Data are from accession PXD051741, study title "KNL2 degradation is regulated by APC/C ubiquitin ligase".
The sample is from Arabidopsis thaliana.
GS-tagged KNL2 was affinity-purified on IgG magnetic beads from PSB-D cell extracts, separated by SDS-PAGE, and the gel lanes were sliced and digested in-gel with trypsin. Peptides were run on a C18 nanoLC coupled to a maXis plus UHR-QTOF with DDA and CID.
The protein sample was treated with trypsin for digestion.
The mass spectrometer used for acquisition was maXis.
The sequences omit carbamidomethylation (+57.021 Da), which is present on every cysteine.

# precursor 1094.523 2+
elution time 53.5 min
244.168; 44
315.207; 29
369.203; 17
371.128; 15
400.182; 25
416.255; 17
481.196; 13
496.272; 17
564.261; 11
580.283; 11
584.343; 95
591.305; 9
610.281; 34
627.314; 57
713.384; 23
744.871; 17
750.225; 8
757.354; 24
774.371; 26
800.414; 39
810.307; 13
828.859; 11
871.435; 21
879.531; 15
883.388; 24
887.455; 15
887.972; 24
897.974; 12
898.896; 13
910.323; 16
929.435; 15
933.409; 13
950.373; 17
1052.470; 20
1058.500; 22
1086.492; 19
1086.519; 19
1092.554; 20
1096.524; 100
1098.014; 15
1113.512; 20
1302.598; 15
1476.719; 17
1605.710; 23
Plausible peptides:
- GGAVDLNFLNEEESEPATAPK (high, 99%)
Modified residues: none
Monoisotopic mass: 2187.0332 Da
Explained intensity: 46%
Cleavages seen: 11 of 20
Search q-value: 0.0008
Neutral mass: 2187.031 Da
Ion assignments: 244.168 y2 | 315.207 y3 | 400.182 b5 | 416.255 y4 | 584.343 y6 | 610.281 b7-NH3 | 627.314 b7 | 713.384 y7 | 757.354 b8-NH3 | 774.371 b8 | 800.414 y8 | 887.455 b9 | 1058.500 y10 | 1113.512 b11-NH3